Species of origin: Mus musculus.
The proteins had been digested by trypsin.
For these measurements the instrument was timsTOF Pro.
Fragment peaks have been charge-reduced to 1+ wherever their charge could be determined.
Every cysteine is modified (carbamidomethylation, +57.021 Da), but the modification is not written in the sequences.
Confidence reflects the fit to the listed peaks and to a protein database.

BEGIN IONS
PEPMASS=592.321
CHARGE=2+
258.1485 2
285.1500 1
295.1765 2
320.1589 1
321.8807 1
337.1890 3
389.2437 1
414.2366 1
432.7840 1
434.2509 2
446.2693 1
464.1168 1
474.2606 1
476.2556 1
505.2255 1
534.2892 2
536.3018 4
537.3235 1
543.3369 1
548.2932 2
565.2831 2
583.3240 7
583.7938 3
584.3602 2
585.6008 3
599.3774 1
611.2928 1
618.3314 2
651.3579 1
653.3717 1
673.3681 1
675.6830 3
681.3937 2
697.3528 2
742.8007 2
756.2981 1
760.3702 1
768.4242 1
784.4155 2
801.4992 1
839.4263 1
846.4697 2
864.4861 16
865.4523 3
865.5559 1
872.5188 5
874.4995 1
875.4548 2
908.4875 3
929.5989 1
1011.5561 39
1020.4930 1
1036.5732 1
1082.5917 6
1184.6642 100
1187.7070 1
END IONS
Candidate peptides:
- TAFK[hydroxyisobutyryl]NFIEK [90%]
Chemical formula: C56H86N12O16
Cleavages seen: 7 of 8
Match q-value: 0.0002
Order not shown by the fragments: E8-K9
Annotation: 258.1485 y2-H2O | 320.1589 b3 | 389.2437 y3 | 534.2892 b4 | 536.3018 y4 | 583.3240 p-H2O^2+ | 846.4697 y6-H2O | 864.4861 y6 | 908.4875 b7 | 1011.5561 y7 | 1020.4930 b8-NH3 | 1082.5917 y8